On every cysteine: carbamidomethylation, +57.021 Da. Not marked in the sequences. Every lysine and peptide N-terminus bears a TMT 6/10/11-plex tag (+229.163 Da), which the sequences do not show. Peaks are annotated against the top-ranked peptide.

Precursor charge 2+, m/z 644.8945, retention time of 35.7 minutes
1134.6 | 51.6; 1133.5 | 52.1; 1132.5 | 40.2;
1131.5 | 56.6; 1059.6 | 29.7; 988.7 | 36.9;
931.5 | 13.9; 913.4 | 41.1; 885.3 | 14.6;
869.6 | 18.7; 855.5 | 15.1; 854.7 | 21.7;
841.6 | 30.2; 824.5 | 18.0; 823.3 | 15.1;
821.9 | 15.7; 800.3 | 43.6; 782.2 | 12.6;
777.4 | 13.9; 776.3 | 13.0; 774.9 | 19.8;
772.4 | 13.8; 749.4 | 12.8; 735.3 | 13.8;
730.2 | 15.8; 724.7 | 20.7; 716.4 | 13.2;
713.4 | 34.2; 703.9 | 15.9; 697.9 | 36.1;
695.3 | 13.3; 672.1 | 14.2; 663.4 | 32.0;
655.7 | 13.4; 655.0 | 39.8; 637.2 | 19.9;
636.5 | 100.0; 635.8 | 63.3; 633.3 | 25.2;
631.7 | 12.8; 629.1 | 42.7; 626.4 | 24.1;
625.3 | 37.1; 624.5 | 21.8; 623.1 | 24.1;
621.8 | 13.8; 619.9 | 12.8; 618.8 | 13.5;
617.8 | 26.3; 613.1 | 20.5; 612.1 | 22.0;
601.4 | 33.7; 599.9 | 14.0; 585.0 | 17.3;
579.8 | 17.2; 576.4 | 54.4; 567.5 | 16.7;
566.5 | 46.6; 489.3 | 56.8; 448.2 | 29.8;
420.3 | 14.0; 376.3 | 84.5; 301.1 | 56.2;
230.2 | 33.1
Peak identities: 376.3 -> y1; 635.8 -> precursor-H2O++; 489.3 -> y2; 301.1 -> b1; 576.4 -> b3; 800.3 -> b5; 913.4 -> b6; 988.7 -> y6; 713.4 -> y4; 663.4 -> b4; 841.6 -> y5; 448.2 -> b2; 626.4 -> y3; 824.5 -> y5-NH3; 420.3 -> a2; 772.4 -> a5
Sequence: AFQSHLK
Assignment confidence: 99%
Chemical formula: C54[13C]8H99N13[15N]2O14; Theoretical neutral mass: 1287.7705 Da; Explained intensity: 35%; Cleavages seen: 6 of 6; Species: Homo sapiens; Residues the ladder does not order: none

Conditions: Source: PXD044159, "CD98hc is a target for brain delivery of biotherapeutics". Sample: Homo sapiens. The enzyme used for digestion was trypsin. Fragmentation: CID; instrument: Orbitrap Fusion. Fragment tolerance: 0.5 m/z.